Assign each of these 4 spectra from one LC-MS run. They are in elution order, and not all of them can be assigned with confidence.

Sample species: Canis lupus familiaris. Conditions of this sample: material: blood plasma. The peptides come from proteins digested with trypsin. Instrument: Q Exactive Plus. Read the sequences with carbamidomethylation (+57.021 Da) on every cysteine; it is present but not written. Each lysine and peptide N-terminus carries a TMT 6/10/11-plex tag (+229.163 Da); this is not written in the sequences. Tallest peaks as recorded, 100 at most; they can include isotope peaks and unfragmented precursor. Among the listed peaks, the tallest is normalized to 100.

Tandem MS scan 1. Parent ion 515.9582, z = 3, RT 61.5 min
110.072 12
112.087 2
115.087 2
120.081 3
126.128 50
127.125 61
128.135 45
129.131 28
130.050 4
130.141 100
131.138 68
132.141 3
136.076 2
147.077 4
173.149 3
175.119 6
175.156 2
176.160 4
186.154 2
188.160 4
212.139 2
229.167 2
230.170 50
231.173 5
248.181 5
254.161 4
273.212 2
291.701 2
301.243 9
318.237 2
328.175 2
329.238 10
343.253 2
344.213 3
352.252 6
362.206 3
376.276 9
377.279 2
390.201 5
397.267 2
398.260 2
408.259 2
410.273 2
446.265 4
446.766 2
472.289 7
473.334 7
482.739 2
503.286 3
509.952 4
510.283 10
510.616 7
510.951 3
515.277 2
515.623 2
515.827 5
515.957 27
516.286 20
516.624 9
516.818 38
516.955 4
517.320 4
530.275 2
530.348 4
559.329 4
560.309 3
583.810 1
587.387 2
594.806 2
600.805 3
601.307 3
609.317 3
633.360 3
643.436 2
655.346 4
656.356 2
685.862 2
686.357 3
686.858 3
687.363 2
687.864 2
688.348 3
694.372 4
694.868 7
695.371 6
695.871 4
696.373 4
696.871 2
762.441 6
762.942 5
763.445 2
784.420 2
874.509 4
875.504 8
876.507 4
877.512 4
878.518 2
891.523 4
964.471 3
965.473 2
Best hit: unknown

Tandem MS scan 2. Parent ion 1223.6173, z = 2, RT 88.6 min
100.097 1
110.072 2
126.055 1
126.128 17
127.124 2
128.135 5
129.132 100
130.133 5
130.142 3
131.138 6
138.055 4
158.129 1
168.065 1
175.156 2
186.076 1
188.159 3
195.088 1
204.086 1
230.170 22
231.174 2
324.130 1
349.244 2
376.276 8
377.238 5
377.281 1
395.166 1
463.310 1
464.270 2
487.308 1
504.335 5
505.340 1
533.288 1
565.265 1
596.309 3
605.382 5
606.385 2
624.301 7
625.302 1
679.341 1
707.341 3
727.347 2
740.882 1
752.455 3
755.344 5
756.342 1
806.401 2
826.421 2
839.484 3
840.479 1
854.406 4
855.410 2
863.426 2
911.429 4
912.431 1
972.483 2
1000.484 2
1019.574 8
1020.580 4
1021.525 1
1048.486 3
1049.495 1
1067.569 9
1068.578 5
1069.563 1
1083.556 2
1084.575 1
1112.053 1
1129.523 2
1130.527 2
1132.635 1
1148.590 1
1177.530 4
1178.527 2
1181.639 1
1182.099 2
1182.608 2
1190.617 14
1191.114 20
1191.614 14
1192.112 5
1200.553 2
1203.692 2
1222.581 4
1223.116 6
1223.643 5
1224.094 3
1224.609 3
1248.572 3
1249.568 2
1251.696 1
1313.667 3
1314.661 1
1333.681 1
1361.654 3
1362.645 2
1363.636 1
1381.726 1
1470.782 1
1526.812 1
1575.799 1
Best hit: FSCMVGHEALPM[Oxidation]SFTQK selected as M+2
How sure: probable, 90%
Runners-up: FSCMVGHEALP[Oxidation]MSFTQK selected as M+2 (outside chance, 5%)
Localization is not certain.
Formula: C102[13C]8H172N24[15N]2O30S3
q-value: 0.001
Stretches of unproven order: P11-M12
Peak annotations, assuming the first: 129.13 = tag reporter, 230.17 = intact tag, 1191.11 = precursor-CH4SO^2+ isotope, 126.13 = tag reporter, 1190.62 = precursor-CH4SO^2+, 1191.61 = precursor-CH4SO^2+ 2nd isotope, 376.28 = y1, 1019.57 = y7-CH4SO, 624.30 = b3, 131.14 = tag reporter, 130.13 = tag reporter, 1192.11 = precursor-CH4SO^2+ 3rd isotope, 377.24 = b1, 605.38 = y3, 755.34 = b4, 504.34 = y2, 128.14 = tag reporter, 1177.53 = b8, 854.41 = b5, 911.43 = b6, 1020.58 = y7-CH4SO isotope, 1361.65 = b10, 839.48 = y5, 1248.57 = b9, 1048.49 = b7, 130.14 = tag reporter, 596.31 = a3, 752.46 = y4, 464.27 = b2, 127.12 = tag reporter, 1178.53 = b8 isotope, 727.35 = a4, 110.07 = imm. H, 1249.57 = b9 isotope, 826.42 = a5, 349.24 = a1, 855.41 = b5 isotope, 606.39 = y3 isotope, 1203.69 = y9-CH4SO, 231.17 = intact tag isotope, 756.34 = b4 isotope, 1049.50 = b7 isotope, 625.30 = b3 isotope, 912.43 = b6 isotope, 1526.81 = y12-CH4SO, 505.34 = y2 isotope, 377.28 = y1 isotope, 324.13 = GHE internal, 395.17 = GHEA internal, 487.31 = y2-NH3

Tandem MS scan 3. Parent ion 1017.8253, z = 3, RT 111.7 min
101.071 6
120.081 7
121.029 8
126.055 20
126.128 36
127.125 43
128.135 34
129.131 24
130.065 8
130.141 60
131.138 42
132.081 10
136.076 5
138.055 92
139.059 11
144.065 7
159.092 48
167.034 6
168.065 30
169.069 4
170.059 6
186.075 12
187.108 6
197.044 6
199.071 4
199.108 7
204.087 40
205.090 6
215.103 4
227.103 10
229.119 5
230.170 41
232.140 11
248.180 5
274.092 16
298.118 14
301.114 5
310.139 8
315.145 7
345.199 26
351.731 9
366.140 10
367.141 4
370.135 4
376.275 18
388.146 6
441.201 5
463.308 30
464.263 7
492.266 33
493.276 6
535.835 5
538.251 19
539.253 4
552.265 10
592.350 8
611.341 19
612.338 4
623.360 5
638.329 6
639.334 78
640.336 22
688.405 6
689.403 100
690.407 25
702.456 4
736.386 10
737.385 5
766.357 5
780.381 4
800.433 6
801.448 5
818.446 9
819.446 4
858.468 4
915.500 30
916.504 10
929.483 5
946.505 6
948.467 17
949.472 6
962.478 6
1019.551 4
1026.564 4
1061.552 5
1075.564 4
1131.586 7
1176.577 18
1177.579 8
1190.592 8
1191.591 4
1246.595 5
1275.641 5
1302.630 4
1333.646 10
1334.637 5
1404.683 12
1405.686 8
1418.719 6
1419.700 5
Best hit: DFFPPDIDVEWQSN[Deamidated]GQQEPESK
How sure: probable, 95%
Formula: C131[13C]8H201N29[15N]2O46
Stretches of unproven order: P5-D6, W11-Q12, S13-N14, G15-Q16
Peak annotations: 689.40 = y4, 639.33 = b3, 130.14 = tag reporter, 159.09 = imm. W, 127.13 = tag reporter, 131.14 = tag reporter, 230.17 = intact tag, 126.13 = tag reporter, 128.14 = tag reporter, 492.27 = b2, 463.31 = y2, 345.20 = b1, 690.41 = y4 isotope, 129.13 = tag reporter, 640.34 = b3 isotope, 611.34 = a3, 538.25 = PPDID internal, 1176.58 = b8, 376.28 = y1, 948.47 = b6, 1404.68 = b10, 736.39 = b4, 227.10 = EP internal, 1333.65 = y10, 818.45 = y5, 310.14 = PPD internal, 592.35 = y3, 1405.69 = b10 isotope, 1177.58 = b8 isotope, 120.08 = imm. F, 315.15 = WQ internal, 1131.59 = y8, 199.11 = EP-CO internal, 949.47 = b6 isotope, 187.11 = DV-CO internal, 946.51 = y6, 388.15 = QSN[Deamidated]G internal, 800.43 = y5-H2O, 101.07 = imm. Q, 1275.64 = b9, 1061.55 = b7, 441.20 = PDID internal, 301.11 = N[Deamidated]GQ internal, 229.12 = DI internal, 737.39 = b4 isotope, 929.48 = y6-NH3, 215.10 = DV internal, 612.34 = a3 isotope, 819.45 = y5 isotope, 539.25 = PPDID internal isotope

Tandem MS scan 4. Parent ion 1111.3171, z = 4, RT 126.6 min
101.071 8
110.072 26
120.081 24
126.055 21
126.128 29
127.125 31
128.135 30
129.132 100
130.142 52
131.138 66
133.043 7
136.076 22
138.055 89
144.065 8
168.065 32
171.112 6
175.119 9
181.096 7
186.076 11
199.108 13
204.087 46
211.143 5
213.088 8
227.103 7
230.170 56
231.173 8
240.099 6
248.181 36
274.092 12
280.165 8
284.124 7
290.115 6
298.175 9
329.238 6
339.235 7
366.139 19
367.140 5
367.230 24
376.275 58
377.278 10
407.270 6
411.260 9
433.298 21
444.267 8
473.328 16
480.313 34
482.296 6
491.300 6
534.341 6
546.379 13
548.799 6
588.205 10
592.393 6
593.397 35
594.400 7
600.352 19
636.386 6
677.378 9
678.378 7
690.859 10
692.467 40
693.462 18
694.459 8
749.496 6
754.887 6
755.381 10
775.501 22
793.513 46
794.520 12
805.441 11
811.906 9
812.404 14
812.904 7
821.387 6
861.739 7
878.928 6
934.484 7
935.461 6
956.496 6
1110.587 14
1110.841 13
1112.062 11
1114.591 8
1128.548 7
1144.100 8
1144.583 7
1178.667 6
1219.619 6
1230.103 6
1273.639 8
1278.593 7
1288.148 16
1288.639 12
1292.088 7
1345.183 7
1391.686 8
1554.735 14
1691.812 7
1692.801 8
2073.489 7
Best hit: HLIVTPSGCGEQNMIGMTPTVIALHYLDQTEQWDK selected as M+1
How sure: favoured, 65%
Runners-up: HLIVTPSGCGEQN[Deamidated]MIGMTPTVIALHYLDQTEQWDK (outside chance, 25%); HLIVTPSGCGEQ[Deamidated]NMIGMTPTVIALHYLDQTEQWDK (outside chance, 5%)
A deamidated peptide is hard to tell from a heavier isotope of the unmodified one.
From protein: Complement C3 (C3, A0A8C0NYP3)
Position in protein: 1052-1086
Organism: Canis lupus
Peak annotations, assuming the first: 129.13 = tag reporter, 131.14 = tag reporter, 376.28 = y1, 230.17 = intact tag, 130.14 = tag reporter, 793.51 = b5, 692.47 = b4, 593.40 = b3, 480.31 = b2, 127.13 = tag reporter, 128.14 = tag reporter, 126.13 = tag reporter, 110.07 = imm. H, 367.23 = b1, 775.50 = b5-H2O, 136.08 = imm. Y, 1288.15 = y20^2+, 1554.74 = y10, 812.40 = b13^2+ isotope, 1288.64 = y20^2+ isotope, 794.52 = b5 isotope, 805.44 = y4, 690.86 = b11^2+, 588.21 = PSGCGE internal, 377.28 = y1 isotope, 677.38 = y3, 811.91 = b13^2+, 298.18 = VTP internal, 411.26 = IVTP internal, 231.17 = intact tag isotope, 1692.80 = y11 isotope, 280.17 = VTP-H2O internal, 1391.69 = y9, 101.07 = imm. Q, 1691.81 = y11, 1278.59 = y8, 594.40 = b3 isotope, 812.90 = b13^2+ 2nd isotope, 133.04 = imm. C(cam), 934.48 = y5, 339.24 = a1, 678.38 = y3 isotope, 754.89 = b12^2+, 290.12 = GMT internal, 491.30 = y2, 482.30 = PTVIA internal